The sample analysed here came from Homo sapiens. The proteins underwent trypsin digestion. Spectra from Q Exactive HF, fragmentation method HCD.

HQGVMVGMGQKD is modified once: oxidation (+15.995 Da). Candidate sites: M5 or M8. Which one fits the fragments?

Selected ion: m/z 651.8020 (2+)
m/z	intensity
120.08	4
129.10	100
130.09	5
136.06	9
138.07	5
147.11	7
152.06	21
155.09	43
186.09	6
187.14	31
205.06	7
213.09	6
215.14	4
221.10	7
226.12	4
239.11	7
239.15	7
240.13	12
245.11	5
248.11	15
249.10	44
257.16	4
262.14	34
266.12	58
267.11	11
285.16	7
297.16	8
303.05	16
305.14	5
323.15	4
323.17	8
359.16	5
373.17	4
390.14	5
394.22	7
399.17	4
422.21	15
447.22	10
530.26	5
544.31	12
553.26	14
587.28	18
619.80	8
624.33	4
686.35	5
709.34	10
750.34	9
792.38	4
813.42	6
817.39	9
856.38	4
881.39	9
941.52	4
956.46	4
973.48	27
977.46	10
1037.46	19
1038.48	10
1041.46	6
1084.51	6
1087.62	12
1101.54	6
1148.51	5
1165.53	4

A fit to b5 at 553.26, b7 at 709.34 and y7 at 750.34 is obtained with M8 and not with M5. The site of modification is M8; the peptide is HQGVMVGM[Oxidation]GQKD.

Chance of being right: 99%
Assigned peaks: 245.11 is y2-NH3, 248.11 is b2-H2O, 249.10 is b2-NH3, 262.14 is y2, 266.12 is b2, 285.16 is int(QGV), 305.14 is b3-H2O, 323.15 is b3, 373.17 is y3-NH3, 390.14 is int(GM[Oxidation]GQ), 394.22 is a4, 422.21 is b4, 447.22 is y4, 530.26 is y5-CH4SO, 553.26 is b5, 587.28 is y6-CH4SO, 619.80 is precursor-CH4SO^2, 686.35 is y7-CH4SO, 709.34 is b7, 750.34 is y7, 792.38 is b8-CH4SO, 817.39 is y8-CH4SO, 856.38 is b8, 881.39 is y8, 973.48 is y10-CH4SO, 977.46 is b10-CH4SO, 1041.46 is b10, 1148.51 is y11-NH3, 1165.53 is y11